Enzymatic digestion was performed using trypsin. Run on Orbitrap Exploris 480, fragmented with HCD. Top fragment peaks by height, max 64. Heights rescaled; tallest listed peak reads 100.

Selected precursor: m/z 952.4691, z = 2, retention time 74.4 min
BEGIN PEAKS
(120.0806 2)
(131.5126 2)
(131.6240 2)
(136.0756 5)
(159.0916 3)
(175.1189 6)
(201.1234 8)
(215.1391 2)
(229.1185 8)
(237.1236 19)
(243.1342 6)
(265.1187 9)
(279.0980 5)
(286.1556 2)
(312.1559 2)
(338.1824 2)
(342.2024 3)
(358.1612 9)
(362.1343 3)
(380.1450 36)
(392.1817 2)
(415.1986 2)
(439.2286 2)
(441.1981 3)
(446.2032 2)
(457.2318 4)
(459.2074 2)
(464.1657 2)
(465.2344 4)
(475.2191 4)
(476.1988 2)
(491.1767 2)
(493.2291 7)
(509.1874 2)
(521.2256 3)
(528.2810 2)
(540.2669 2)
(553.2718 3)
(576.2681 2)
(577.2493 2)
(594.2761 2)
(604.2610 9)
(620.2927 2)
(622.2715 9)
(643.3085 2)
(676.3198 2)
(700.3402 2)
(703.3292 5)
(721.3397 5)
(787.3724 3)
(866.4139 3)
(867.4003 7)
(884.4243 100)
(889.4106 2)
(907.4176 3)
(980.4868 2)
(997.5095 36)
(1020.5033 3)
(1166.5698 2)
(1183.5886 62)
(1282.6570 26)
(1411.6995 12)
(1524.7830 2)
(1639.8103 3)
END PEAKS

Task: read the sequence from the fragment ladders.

Precursor m/z = 952.4691, charge = 2+, neutral mass = 1902.924 Da.

y series (read from the C-terminus; start 19.018, water plus a proton):
y1 175.1189: +156.1011 = R
y2 338.1824: +163.0635 = Y
y3 439.2286: +101.0462 = T
y4 553.2718: +114.0432 = N
y5 700.3402: +147.0684 = F
y6 787.3724: +87.0322 = S
y7 884.4243: +97.0519 = P
y8 997.5095: +113.0852 = L/I
y9 1183.5886: +186.0791 = W
y10 1282.6570: +99.0684 = V
y11 1411.6995: +129.0425 = E
y12 1524.7830: +113.0835 = L/I
y13 1639.8103: +115.0273 = D
MH+ minus the last y ion: 264.12 = a gap that fits T + Y (order open)

We read the b series from the N-terminus, starting from a proton (1.007):
b2 265.1187: +264.1114 = a gap that fits T + Y (order open)
b3 380.1450: +115.0263 = D
b4 493.2291: +113.0841 = L/I
b5 622.2715: +129.0424 = E
b6 721.3397: +99.0682 = V
b7 907.4176: +186.0779 = W
b8 1020.5033: +113.0857 = L/I

Reading, N- to C-terminus: [264.1114]DLEVWLPSFNTYR (unresolved stretches are given as masses). Leu and Ile weigh the same, so both are written L.

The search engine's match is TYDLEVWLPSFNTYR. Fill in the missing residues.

The gap of 264.1114 is TY, calculated 264.111.
Its calculated mass is 1902.915 Da, and the precursor gives 1902.924.

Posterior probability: 0.99
Marked peaks: 175.12 = y1 | 338.18 = y2 | 439.23 = y3 | 553.27 = y4 | 700.34 = y5 | 787.37 = y6 | 884.42 = y7 | 997.51 = y8 | 1183.59 = y9 | 1282.66 = y10 | 1411.70 = y11 | 1524.78 = y12 | 1639.81 = y13 | 265.12 = b2 | 380.15 = b3 | 493.23 = b4 | 622.27 = b5 | 721.34 = b6 | 907.42 = b7 | 1020.50 = b8 | 866.41 = y7-H2O | 867.40 = y7-NH3 | 980.49 = y8-NH3 | 1166.57 = y9-NH3 | 362.13 = b3-H2O | 475.22 = b4-H2O | 604.26 = b5-H2O | 703.33 = b6-H2O | 889.41 = b7-H2O | 237.12 = a2 | 465.23 = a4 | 594.28 = a5 | 201.12 = int(DL-CO) | 215.14 = int(LE-CO) | 229.12 = int(DL) | 243.13 = int(LE) | 279.10 = int(YD) | 286.16 = int(VW) | 342.20 = int(LEV) | 358.16 = int(DLE) | 392.18 = int(YDL) | 415.20 = int(EVW) | 446.20 = int(PSFN) | 457.23 = int(DLEV) | 521.23 = int(YDLE) | 528.28 = int(LEVW) | 120.08 = immonium F | 136.08 = immonium Y | 159.09 = immonium W